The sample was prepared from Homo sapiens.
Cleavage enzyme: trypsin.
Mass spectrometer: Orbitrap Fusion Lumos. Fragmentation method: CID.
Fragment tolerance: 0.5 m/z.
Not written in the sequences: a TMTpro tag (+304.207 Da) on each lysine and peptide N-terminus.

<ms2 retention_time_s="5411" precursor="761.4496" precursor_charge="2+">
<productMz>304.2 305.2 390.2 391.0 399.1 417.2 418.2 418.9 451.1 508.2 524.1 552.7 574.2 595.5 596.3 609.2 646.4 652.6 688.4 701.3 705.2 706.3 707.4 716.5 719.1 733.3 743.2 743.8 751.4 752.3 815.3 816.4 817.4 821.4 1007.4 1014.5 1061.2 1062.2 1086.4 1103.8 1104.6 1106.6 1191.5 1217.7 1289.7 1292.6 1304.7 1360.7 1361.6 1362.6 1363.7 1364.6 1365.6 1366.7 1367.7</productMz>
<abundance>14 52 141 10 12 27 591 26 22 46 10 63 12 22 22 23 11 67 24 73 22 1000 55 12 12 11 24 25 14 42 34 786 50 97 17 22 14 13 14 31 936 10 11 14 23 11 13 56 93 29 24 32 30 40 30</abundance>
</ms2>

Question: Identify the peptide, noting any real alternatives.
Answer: LPWDPTGK (0.99)

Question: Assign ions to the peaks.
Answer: a1 = 390.2; b1 = 418.2; y1 = 451.1; y2 = 508.2; y7 2+ = 552.7; y3 = 609.2; y4-H2O = 688.4; b3 = 701.3; y4 = 706.3; y4 isotope = 707.4; b4 = 816.4; b4 isotope = 817.4; y5 = 821.4; b6 = 1014.5; y7 = 1104.6

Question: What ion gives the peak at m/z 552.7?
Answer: You are looking at y7 2+ at m/z 552.7, which corresponds to the last 7 residues (PWDPTGK), charge 2+.